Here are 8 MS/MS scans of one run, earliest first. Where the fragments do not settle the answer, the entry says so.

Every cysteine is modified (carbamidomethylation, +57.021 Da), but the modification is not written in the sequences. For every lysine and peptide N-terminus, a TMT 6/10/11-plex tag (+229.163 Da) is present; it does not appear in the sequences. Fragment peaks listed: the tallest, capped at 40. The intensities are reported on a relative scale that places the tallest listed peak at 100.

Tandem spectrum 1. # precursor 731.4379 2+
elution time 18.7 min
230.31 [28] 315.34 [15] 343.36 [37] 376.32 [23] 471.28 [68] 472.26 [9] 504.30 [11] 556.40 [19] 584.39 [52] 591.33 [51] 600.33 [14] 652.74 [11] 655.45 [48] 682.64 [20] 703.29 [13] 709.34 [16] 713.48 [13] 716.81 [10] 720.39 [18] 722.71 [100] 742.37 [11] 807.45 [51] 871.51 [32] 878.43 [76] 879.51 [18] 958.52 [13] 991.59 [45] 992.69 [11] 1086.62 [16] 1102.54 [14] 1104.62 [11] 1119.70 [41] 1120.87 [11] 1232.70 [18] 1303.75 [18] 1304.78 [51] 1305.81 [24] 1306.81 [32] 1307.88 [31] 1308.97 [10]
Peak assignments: 376.32 is y1, 504.30 is y2, 591.33 is y3, 720.39 is y4, 807.45 is y5, 878.43 is y6, 991.59 is y7, 1119.70 is y8, 343.36 is b1, 471.28 is b2, 584.39 is b3, 655.45 is b4, 742.37 is b5, 871.51 is b6, 958.52 is b7, 1086.62 is b8, 1102.54 is y8-NH3, 315.34 is a1, 556.40 is a3, 722.71 is prec-H2O++, 472.26 is b2 isotope, 879.51 is y6 isotope, 992.69 is y7 isotope, 1120.87 is y8 isotope
First choice: LQIASESQK
Assignment confidence: 0.99
Monoisotopic mass: 1460.8604 Da
Mass error: +0.6 ppm
From protein: Mitotic checkpoint serine/threonine-protein kinase BUB1 beta (BUB1B, O60566)

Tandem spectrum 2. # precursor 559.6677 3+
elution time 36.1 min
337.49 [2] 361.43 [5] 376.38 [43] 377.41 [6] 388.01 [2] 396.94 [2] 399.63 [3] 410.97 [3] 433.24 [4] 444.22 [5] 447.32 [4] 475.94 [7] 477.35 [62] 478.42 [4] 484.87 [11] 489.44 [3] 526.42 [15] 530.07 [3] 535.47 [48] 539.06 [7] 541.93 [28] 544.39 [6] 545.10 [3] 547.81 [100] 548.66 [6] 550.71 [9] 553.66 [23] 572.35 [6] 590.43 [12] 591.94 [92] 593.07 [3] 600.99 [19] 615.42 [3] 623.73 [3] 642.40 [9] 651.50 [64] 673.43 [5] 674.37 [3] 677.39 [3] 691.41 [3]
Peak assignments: 376.38 is y1, 477.35 is y2, 590.43 is y3, 691.41 is y4, 444.22 is b2, 600.99 is b10++, 651.50 is b11++, 484.87 is b8-H2O++, 535.47 is b9-H2O++, 591.94 is b10-H2O++, 642.40 is b11-H2O++, 553.66 is prec-H2O+++, 377.41 is y1 isotope, 478.42 is y2 isotope
First choice: VDLPGSSTTLTK
Assignment confidence: 0.99
Monoisotopic mass: 1675.9762 Da
Mass error: +3.0 ppm
From protein: Sorbin and SH3 domain-containing protein 2 (SORBS2, O94875)

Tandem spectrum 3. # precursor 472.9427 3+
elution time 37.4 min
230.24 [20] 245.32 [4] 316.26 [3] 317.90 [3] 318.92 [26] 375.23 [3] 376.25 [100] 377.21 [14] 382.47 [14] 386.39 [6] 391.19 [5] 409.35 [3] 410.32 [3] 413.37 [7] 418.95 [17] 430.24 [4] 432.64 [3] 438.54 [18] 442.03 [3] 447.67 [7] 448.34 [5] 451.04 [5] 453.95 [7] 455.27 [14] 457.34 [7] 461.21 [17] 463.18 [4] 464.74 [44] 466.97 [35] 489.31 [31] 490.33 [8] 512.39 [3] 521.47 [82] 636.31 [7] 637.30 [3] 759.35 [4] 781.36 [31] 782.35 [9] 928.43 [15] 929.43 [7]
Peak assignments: 376.25 is y1, 489.31 is y2, 245.32 is y2++, 636.31 is y3, 318.92 is y3++, 781.36 is b5, 391.19 is b5++, 928.43 is b6, 464.74 is b6++, 521.47 is b7++, 512.39 is b7-H2O++, 466.97 is prec-H2O+++, 377.21 is y1 isotope, 490.33 is y2 isotope, 637.30 is y3 isotope, 782.35 is b5 isotope, 929.43 is b6 isotope
First choice: GTYTEFLK
Assignment confidence: 0.90
Monoisotopic mass: 1415.8066 Da
Mass error: -0.2 ppm
From protein: ATP-binding cassette sub-family C member 4 (ABCC4, O15439)

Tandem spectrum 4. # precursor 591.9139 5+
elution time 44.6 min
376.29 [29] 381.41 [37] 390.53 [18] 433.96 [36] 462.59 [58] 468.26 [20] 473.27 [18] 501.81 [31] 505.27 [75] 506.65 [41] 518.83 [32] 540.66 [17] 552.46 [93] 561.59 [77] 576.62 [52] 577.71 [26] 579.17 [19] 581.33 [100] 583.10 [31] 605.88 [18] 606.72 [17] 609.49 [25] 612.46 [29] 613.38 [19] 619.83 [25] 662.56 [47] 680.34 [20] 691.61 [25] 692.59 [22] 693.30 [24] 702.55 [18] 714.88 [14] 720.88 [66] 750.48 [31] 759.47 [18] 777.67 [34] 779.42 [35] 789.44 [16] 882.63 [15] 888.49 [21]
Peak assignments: 376.29 is y1, 505.27 is y2, 680.34 is b4, 779.42 is b5, 777.67 is b13++, 882.63 is b15++
First choice: YLSSVSSQETQGGPLAPM[+15.9949]TGTIEK
Assignment confidence: 0.90
Monoisotopic mass: 2954.5312 Da
Mass error: +0.6 ppm
From protein: Methylcrotonoyl-CoA carboxylase subunit alpha, mitochondrial (MCCC1, Q96RQ3)

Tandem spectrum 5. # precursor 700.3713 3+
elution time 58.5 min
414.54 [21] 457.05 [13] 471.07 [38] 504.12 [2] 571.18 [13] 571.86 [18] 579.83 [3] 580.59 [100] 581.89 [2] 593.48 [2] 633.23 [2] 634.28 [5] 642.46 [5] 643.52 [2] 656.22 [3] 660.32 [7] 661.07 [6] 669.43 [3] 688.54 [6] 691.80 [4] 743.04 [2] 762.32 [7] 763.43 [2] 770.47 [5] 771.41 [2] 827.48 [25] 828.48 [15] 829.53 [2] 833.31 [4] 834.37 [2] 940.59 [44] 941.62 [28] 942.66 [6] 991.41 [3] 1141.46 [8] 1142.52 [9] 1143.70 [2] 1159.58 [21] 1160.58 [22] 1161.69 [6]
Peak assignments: 504.12 is y4, 633.23 is y5, 762.32 is y6, 833.31 is y7, 991.41 is y9, 1159.58 is y11, 580.59 is y11++, 642.46 is b3, 770.47 is b4, 827.48 is b5, 414.54 is b5++, 940.59 is b6, 471.07 is b6++, 669.43 is b11++, 1141.46 is y11-H2O, 1142.52 is y11-NH3, 571.18 is y11-H2O++, 643.52 is b3 isotope, 763.43 is y6 isotope, 771.41 is b4 isotope, 828.48 is b5 isotope, 834.37 is y7 isotope, 941.62 is b6 isotope, 1143.70 is y11-NH3 isotope
First choice: WLLQGIPAGTAEEEEAR
Assignment confidence: 0.99
Monoisotopic mass: 2098.0898 Da
Mass error: +1.1 ppm
From protein: PALM2-AKAP2 fusion protein (PALM2AKAP2, Q9Y2D5)

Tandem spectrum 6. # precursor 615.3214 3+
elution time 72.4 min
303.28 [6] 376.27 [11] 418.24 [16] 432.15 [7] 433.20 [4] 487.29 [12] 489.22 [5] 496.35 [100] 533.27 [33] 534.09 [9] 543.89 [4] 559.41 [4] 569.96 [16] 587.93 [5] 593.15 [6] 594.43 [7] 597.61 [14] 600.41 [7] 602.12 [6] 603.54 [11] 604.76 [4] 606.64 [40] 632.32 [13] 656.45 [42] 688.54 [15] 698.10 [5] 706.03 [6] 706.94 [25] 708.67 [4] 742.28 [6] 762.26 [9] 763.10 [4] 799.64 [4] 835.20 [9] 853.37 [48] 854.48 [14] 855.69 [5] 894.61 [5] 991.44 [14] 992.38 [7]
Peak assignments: 432.15 is y4, 632.32 is y6, 991.44 is y9, 496.35 is y9++, 569.96 is y10++, 853.37 is b5, 606.64 is b8++, 656.45 is b9++, 706.94 is b10++, 835.20 is b13++, 487.29 is y9-H2O++, 533.27 is y5 or b7++, 762.26 is b11-H2O++ or y7-NH3, 854.48 is b5 isotope, 992.38 is y9 isotope
First choice: VEFTFPDFVTEGAR
Assignment confidence: 0.99
Monoisotopic mass: 1842.9355 Da
Mass error: +3.7 ppm
From protein: Aurora kinase A (AURKA, O14965)

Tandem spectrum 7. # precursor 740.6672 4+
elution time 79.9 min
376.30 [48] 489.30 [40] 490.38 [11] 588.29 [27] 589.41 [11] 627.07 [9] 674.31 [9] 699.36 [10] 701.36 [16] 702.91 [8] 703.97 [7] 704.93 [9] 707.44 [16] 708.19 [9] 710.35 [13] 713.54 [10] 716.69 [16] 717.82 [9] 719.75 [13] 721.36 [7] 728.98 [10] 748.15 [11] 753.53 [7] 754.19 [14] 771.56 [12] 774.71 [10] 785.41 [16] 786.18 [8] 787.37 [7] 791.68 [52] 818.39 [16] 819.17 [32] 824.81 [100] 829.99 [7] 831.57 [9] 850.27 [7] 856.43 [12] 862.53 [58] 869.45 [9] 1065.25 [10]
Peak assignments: 376.30 is y1, 489.30 is y2, 588.29 is y3, 701.36 is y4, 824.81 is y12++, 869.45 is b6, 707.44 is b11++, 771.56 is b12++, 819.17 is b13-H2O++, 490.38 is y2 isotope, 589.41 is y3 isotope
First choice: SPLQTIGEEQTQNPYTELLVLK
Assignment confidence: 0.90
Monoisotopic mass: 2958.6319 Da
Mass error: +2.6 ppm
From protein: WD repeat-containing protein 41 (WDR41, Q9HAD4)

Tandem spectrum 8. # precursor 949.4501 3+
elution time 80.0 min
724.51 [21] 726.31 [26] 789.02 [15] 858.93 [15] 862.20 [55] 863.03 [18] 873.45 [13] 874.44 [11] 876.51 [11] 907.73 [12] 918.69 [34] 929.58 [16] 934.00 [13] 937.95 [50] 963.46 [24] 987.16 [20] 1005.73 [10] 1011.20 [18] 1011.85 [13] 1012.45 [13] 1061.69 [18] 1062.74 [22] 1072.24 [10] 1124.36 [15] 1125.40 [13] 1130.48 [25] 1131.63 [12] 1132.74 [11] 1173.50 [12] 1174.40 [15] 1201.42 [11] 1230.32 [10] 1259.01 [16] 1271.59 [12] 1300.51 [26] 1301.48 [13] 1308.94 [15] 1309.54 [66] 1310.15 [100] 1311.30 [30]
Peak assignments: nothing assigned
First choice: unknown

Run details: Derived from Homo sapiens. Recorded for this sample: material: cells (streptavidin-enriched proximity-labeled proteins); genotype: doxycycline-inducible AT1R-APEX overexpression; extract: biotin-streptavidin enrichment; method: TMT multiplexed labeling, Orbitrap. Digestion protease: trypsin. The peptide ions were fragmented by CID. MS2 resolution: low (0.5 m/z tolerance).